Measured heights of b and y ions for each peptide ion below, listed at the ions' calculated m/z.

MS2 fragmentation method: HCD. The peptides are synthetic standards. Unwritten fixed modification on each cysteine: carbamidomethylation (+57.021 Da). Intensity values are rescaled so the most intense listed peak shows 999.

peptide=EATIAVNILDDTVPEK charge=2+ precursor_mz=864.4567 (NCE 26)
147.113 41 y1
201.087 50 b2
276.155 21 y2
302.135 213 b3
373.208 999 y3
415.219 80 b4
472.277 57 y4
486.256 160 b5
572.298 3 y10++
573.324 56 y5
585.324 73 b6
657.351 6 y12++
688.351 65 y6
699.367 46 b7
713.893 16 y13++
764.417 6 y14++
803.378 189 y7
812.451 103 b8
916.462 400 y8
925.535 20 b9
1029.546 165 y9
1040.562 5 b10
1143.589 589 y10
1155.589 17 b11
1242.658 354 y11
1256.637 21 b12
1313.695 393 y12
1355.705 12 b13
1426.779 52 y13
1527.826 12 y14

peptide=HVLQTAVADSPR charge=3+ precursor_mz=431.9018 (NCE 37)
175.119 373 y1
237.135 606 b2
239.642 79 b4++
272.172 166 y2
290.166 45 b5++
350.219 331 b3
359.204 999 y3
474.231 376 y4
478.277 280 b4
545.268 872 y5
579.325 192 b5
644.336 549 y6
650.362 142 b6
715.373 73 y7
816.421 12 y8

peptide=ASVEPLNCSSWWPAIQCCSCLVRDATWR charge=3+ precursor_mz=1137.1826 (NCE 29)
175.119 114 y1
258.145 87 b3
387.187 140 b4
533.283 139 y4
856.377 132 y13++
871.398 64 b8
996.964 999 y16++
1090.003 247 y17++
1183.043 176 y18++
1226.559 182 y19++
1270.075 209 y20++
1350.090 133 y21++
1407.112 89 y22++
1512.180 265 y24++